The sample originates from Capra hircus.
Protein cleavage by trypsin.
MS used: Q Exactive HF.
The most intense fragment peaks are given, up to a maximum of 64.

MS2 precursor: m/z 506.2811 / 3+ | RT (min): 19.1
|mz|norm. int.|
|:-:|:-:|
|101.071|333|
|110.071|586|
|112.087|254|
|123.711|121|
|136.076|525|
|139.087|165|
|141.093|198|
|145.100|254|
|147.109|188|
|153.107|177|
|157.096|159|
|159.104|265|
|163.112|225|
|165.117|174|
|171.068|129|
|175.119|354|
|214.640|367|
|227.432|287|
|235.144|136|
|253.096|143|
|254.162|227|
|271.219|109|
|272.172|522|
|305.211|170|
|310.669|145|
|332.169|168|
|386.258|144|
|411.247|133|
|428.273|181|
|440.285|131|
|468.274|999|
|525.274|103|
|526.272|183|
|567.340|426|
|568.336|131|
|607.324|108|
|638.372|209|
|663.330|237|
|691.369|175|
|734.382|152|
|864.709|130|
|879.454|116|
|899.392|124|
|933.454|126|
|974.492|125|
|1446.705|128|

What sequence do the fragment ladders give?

The 3+ precursor ion, m/z 506.2811, has neutral mass 1515.821 Da.

y ions read from the C-terminal end; the starting point is water plus a proton (19.018):
y1 175.119: +156.101 = R
y2 272.172: +97.053 = P
y3 428.273: +156.101 = R
y(n) 879.454: +451.181 = a gap (residues unknown)
Difference between MH+ and the last y ion: 637.37 = a gap (residues unknown)

b series, N-terminal end first, starting from the mass of a proton (1.007):
b1 468.274: +467.267 = Y with the terminal +304.21
b2 567.340: +99.066 = V
b3 638.372: +71.032 = A

The steps fix [+304.2054]-YVA[gap 451.181]RPR, where a mass stands for residues that they leave open.

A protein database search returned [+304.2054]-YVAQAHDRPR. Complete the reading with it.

451.181 Da is QAHD, whose residues add up to 451.182.
Its calculated mass is 1515.821 Da, and the precursor gives 1515.821.

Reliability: near certain, 99%
Annotated peaks:
mz,ion
101.071,imm. Q
110.071,imm. H
112.087,imm. R-NH3
136.076,imm. Y
175.119,y1
214.640,y3 2+
254.162,y2-H2O
272.172,y2
305.211,cleaved tag
332.169,y5-NH3 2+
411.247,y3-NH3
428.273,y3
440.285,a1
468.274,b1
525.274,y9 2+
526.272,y4-NH3
567.340,b2
638.372,b3
663.330,y5-NH3
734.382,y6-NH3
879.454,y7
933.454,y8-NH3